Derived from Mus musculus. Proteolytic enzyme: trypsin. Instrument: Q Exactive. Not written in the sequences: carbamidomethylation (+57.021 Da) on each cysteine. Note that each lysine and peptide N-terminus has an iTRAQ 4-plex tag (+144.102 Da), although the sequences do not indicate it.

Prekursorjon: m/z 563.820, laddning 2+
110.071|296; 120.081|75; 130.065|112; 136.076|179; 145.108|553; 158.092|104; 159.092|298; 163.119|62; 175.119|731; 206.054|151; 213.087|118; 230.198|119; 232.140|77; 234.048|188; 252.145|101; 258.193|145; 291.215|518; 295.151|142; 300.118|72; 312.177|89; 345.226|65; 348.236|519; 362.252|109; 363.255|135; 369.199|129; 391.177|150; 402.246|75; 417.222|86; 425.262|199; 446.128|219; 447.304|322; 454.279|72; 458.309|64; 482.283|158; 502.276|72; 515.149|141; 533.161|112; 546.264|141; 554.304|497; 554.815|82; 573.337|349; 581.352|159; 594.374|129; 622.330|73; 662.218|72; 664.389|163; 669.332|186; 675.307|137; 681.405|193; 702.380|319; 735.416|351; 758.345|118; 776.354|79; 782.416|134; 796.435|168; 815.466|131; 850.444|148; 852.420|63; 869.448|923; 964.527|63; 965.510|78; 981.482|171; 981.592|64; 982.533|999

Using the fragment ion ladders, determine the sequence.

Precursor: m/z 563.820; charge: 2+; neutral mass: 1125.625 Da.

Here is the y series, read from the C-terminus and starting from water plus a proton (19.018):
y1 175.119: +156.101 = R
y2 312.177: +137.058 = H
y3 425.262: +113.085 = L/I
y4 554.304: +129.042 = E
y5 669.332: +115.028 = D
y6 782.416: +113.084 = L/I
y7 869.448: +87.032 = S
Remainder from the last y ion to MH+: 257.18 = L/I with the terminal +144.10

Take a proton (1.007) as the start and read the b series from the N-terminus:
b1 258.193: +257.186 = L/I with the terminal +144.10
b2 345.226: +87.033 = S
b3 458.309: +113.083 = L/I
b4 573.337: +115.028 = D
b5 702.380: +129.043 = E
b6 815.466: +113.086 = L/I
The last b ion falls 293.16 short of MH+ minus water, which corresponds to possibly H + R (order not shown)

LSLDELHR is the matched peptide, and its calculated mass is 1125.626 Da. Caveat: nothing in these steps tells L from I.

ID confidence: 99%
Assigned peaks:
mz,ion
110.071,H immonium
145.108,tag ion
158.092,y1-NH3
175.119,y1
230.198,a1
258.193,b1
295.151,y2-NH3
312.177,y2
345.226,b2
425.262,y3
458.309,b3
554.304,y4
554.815,precursor-H2O++
573.337,b4
669.332,y5
702.380,b5
782.416,y6
815.466,b6
852.420,y7-NH3
869.448,y7